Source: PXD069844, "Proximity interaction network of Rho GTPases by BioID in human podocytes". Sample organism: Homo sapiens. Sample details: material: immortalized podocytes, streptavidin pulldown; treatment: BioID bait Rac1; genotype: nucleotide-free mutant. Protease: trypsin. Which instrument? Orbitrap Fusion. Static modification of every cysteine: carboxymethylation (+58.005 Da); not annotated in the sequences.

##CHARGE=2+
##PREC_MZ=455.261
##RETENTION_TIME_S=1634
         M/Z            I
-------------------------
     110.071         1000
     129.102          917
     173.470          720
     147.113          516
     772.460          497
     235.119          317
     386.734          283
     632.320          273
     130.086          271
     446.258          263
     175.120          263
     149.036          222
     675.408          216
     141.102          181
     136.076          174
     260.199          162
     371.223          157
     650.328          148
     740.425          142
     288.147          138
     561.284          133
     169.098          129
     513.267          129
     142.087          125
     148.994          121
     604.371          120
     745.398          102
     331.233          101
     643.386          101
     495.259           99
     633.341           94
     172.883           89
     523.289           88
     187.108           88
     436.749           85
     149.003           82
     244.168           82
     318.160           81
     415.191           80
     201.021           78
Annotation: 110.071 imm. H, 129.102 y1-H2O, 130.086 y1-NH3, 141.102 internal PA-CO, 147.113 y1, 169.098 internal PA, 187.108 internal SV, 235.119 b2, 260.199 y2, 288.147 b3-H2O, 331.233 y3, 386.734 y8²⁺, 446.258 prec-H2O²⁺, 513.267 internal PASSVA, 561.284 b6-H2O, 604.371 y6, 632.320 b7-H2O, 650.328 b7, 675.408 y7, 745.398 b8-H2O, 772.460 y8
Proposed peptide: HPASSVALK [99%]
Formula: C40H68N12O12
Explained intensity: 67%
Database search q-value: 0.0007
Protein: Disintegrin and metalloproteinase domain-containing protein 8 (ADAM8, P78325)
Measured neutral mass: 908.507 Da
Residues whose order the peaks leave open: S4-V6